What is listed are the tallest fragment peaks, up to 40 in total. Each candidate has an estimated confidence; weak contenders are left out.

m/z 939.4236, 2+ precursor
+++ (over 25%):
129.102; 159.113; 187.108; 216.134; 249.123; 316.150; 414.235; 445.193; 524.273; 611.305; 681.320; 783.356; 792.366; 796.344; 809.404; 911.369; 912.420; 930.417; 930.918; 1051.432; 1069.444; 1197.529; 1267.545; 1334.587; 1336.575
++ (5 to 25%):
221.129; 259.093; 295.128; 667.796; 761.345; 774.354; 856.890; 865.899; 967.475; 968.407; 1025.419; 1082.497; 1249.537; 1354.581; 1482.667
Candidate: SVEEVHDDGTPTSKTFE (confidence 0.99)
Modifications: none
Calculated monoisotopic mass: 1876.8327 Da
Intensity explained: 87%
Bond coverage: 13 of 16
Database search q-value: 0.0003
Stretches of unproven order: S1-V2, G9-T10, P11-T12
Peak annotations: 159.113 is a2, 187.108 is b2, 216.134 is internal SK, 221.129 is internal TF-CO, 249.123 is internal TF, 259.093 is internal EE, 295.128 is y2, 316.150 is b3, 414.235 is internal PTSK, 445.193 is b4, 524.273 is y4, 611.305 is y5, 667.796 is y12++, 681.320 is b6, 783.356 is b15-H2O++, 792.366 is b15++, 796.344 is b7, 809.404 is y7, 856.890 is b16-H2O++, 865.899 is b16++, 911.369 is b8, 930.417 is prec-H2O++, 930.918 is prec-NH3++, 967.475 is y9, 1051.432 is b10-H2O, 1069.444 is b10, 1082.497 is y10, 1197.529 is y11, 1249.537 is b12-H2O, 1267.545 is b12, 1334.587 is y12, 1336.575 is b13-H2O, 1354.581 is b13, 1482.667 is b14

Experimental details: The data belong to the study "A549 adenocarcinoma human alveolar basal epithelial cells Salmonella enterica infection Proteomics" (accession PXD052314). Species listed for the study: Escherichia coli and Homo sapiens. A protease was not used on the sample before the peptides were measured. MS2 spectra: HCD, acquired on Orbitrap Exploris 480.